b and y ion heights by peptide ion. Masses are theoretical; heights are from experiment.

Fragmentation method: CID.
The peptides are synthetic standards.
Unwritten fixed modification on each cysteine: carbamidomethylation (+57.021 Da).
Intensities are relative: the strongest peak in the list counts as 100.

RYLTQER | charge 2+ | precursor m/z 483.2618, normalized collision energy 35
175.119 [56] [y1+] 304.162 [7] [y2+] 320.172 [11] [b2+] 405.211 [11] [y6++] 432.220 [19] [y3+]
433.256 [26] [b3+] 533.268 [15] [y4+] 534.303 [22] [b4+] 646.352 [37] [y5+] 662.362 [30] [b5+]
791.405 [100] [b6+] 809.415 [67] [y6+]

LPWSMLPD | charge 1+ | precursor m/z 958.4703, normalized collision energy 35
397.223 [2] [b3+] 484.255 [5] [b4+] 615.296 [24] [b5+] 728.380 [100] [b6+] 748.333 [2] [y6+]
825.433 [3] [b7+] 845.386 [2] [y7+]

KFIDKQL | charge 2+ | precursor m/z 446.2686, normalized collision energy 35
132.102 [2] [y1+] 260.160 [16] [y2+] 276.171 [12] [b2+] 308.687 [1] [y5++] 316.692 [2] [b5++]
380.721 [16] [b6++] 382.221 [3] [y6++] 388.255 [25] [y3+] 389.255 [58] [b3+] 503.282 [22] [y4+]
504.282 [49] [b4+] 616.366 [55] [y5+] 632.377 [82] [b5+] 760.435 [5] [b6+] 763.435 [100] [y6+]

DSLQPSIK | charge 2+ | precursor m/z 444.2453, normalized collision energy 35
147.113 [10] [y1+] 203.066 [23] [b2+] 260.197 [14] [y2+] 286.674 [3] [y5++] 316.150 [39] [b3+]
343.216 [43] [y6++] 347.229 [9] [y3+] 386.732 [6] [y7++] 572.340 [100] [y5+] 628.294 [1] [b6+]
685.424 [66] [y6+] 741.378 [15] [b7+]

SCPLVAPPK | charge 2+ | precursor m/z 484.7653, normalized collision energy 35
244.166 [1] [y2+] 248.070 [37] [b2+] 341.218 [19] [y3+] 361.234 [16] [y7++] 412.255 [8] [y4+]
441.249 [3] [y8++] 458.207 [3] [b4+] 511.324 [2] [y5+] 557.275 [5] [b5+] 624.408 [1] [y6+]
628.312 [13] [b6+] 721.461 [100] [y7+] 725.365 [5] [b7+] 822.418 [1] [b8+]

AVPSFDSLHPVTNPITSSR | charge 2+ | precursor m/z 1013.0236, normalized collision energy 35
355.198 [4] [b4+] 450.231 [3] [y4+] 604.823 [3] [y11++] 617.293 [2] [b6+] 626.322 [2] [b12++]
660.367 [10] [y6+] 661.365 [3] [y12++] 683.344 [3] [b13++] 704.325 [3] [b7+] 762.394 [4] [y14++]
774.410 [10] [y7+] 788.412 [1] [b15++] 817.409 [6] [b8+] 835.928 [2] [y15++] 838.936 [2] [b16++]
875.458 [9] [y8+] 879.444 [2] [y16++] 882.452 [8] [b17++] 925.968 [2] [b18++] 927.971 [100] [y17++]
954.468 [41] [b9+] 974.527 [5] [y9+] 977.505 [4] [y18++] 1051.521 [1] [b10+] 1071.579 [87] [y10+]
1150.589 [4] [b11+] 1208.638 [28] [y11+] 1251.637 [3] [b12+] 1321.722 [4] [y12+] 1365.680 [6] [b13+]
1408.754 [7] [y13+] 1462.733 [1] [b14+] 1523.781 [3] [y14+] 1575.817 [1] [b15+] 1850.928 [2] [b18+]

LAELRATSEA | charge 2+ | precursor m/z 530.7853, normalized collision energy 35
185.128 [12] [b2+] 219.098 [4] [y2+] 306.130 [17] [y3+] 314.171 [9] [b3+] 327.700 [1] [b6++]
378.224 [2] [b7++] 407.177 [5] [y4+] 421.740 [5] [b8++] 427.255 [7] [b4+] 438.725 [10] [y8++]
474.243 [4] [y9++] 478.214 [23] [y5+] 486.261 [100] [b9++] 583.356 [15] [b5+] 634.315 [18] [y6+]
654.393 [13] [b6+] 747.400 [18] [y7+] 755.441 [55] [b7+] 842.473 [25] [b8+] 876.442 [44] [y8+]
947.479 [7] [y9+] 971.516 [5] [b9+]

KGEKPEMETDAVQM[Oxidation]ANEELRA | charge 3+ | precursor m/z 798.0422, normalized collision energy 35
246.156 [13] [y2+] 309.166 [5] [y5++] 315.166 [8] [b3+] 359.240 [29] [y3+] 443.261 [24] [b4+]
465.223 [8] [b8++] 475.224 [8] [y8++] 488.283 [32] [y4+] 515.747 [11] [b9++] 539.253 [32] [y9++]
540.314 [11] [b5+] 573.261 [39] [b10++] 588.788 [18] [y10++] 608.779 [24] [b11++] 617.325 [32] [y5+]
624.306 [13] [y11++] 658.314 [100] [b12++] 669.357 [21] [b6+] 681.820 [37] [y12++] 722.343 [74] [b13++]
731.368 [79] [y6+] 732.343 [58] [y13++] 800.397 [3] [b7+] 802.405 [13] [y7+] 831.379 [50] [b15++]
862.385 [8] [y15++] 888.401 [34] [b16++] 929.440 [11] [b8+] 949.441 [58] [y8+] 952.922 [18] [b17++]
975.433 [18] [y17++] 1017.443 [50] [b18++] 1030.487 [13] [b9+] 1039.480 [11] [y18++] 1073.985 [76] [b19++]
1077.499 [68] [y9+] 1104.001 [5] [y19++] 1132.512 [21] [y20++] 1145.514 [13] [b10+] 1176.568 [11] [y10+]
1216.551 [13] [b11+] 1247.605 [8] [y11+] 1315.620 [24] [b12+] 1443.678 [5] [b13+]

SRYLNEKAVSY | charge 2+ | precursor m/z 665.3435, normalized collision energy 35
244.140 [7] [b2+] 269.113 [23] [y2+] 284.160 [25] [y5++] 368.182 [8] [y3+] 382.190 [2] [b6++]
407.204 [5] [b3+] 439.219 [5] [y4+] 446.238 [18] [b7++] 481.756 [73] [b8++] 520.288 [30] [b4+]
531.291 [100] [b9++] 543.777 [4] [y9++] 567.314 [11] [y5+] 574.807 [26] [b10++] 621.828 [2] [y10++]
634.331 [29] [b5+] 696.356 [2] [y6+] 763.373 [52] [b6+] 810.399 [3] [y7+] 891.468 [51] [b7+]
923.483 [1] [y8+] 962.505 [26] [b8+] 1061.574 [17] [b9+] 1086.547 [3] [y9+]

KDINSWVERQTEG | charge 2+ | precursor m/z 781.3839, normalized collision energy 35
244.129 [4] [b2+] 306.130 [2] [y3+] 357.213 [6] [b3+] 434.188 [2] [y4+] 471.256 [4] [b4+]
546.259 [2] [y9++] 558.288 [5] [b5+] 564.793 [4] [b9++] 590.289 [38] [y5+] 628.823 [16] [b10++]
659.823 [2] [y11++] 679.347 [32] [b11++] 717.336 [6] [y12++] 719.332 [34] [y6+] 744.367 [100] [b6+]
818.400 [40] [y7+] 843.436 [15] [b7+] 972.479 [19] [b8+] 1004.480 [31] [y8+] 1091.512 [33] [y9+]
1128.580 [11] [b9+] 1205.555 [28] [y10+] 1256.638 [5] [b10+] 1318.639 [23] [y11+] 1357.686 [2] [b11+]
1433.666 [27] [y12+]

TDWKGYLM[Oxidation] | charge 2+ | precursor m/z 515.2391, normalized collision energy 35
166.053 [28] [y1+] 217.082 [37] [b2+] 266.132 [2] [b4++] 279.137 [26] [y2+] 314.162 [3] [y5++]
376.174 [10] [b6++] 403.161 [13] [b3+] 407.202 [13] [y6++] 432.716 [4] [b7++] 442.201 [4] [y3+]
464.715 [4] [y7++] 499.222 [18] [y4+] 531.256 [4] [b4+] 588.278 [4] [b5+] 627.317 [17] [y5+]
751.341 [22] [b6+] 813.396 [100] [y6+] 864.425 [58] [b7+] 928.423 [3] [y7+]

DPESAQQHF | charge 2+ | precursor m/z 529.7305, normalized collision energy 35
166.086 [5] [y1+] 213.087 [19] [b2+] 280.135 [3] [y4++] 303.145 [15] [y2+] 315.653 [3] [y5++]
342.130 [48] [b3+] 423.691 [11] [y7++] 429.162 [31] [b4+] 431.204 [18] [y3+] 447.191 [23] [b8++]
472.217 [50] [y8++] 500.199 [14] [b5+] 559.262 [28] [y4+] 628.257 [18] [b6+] 630.299 [48] [y5+]
717.331 [100] [y6+] 756.316 [8] [b7+] 846.374 [22] [y7+] 893.375 [7] [b8+]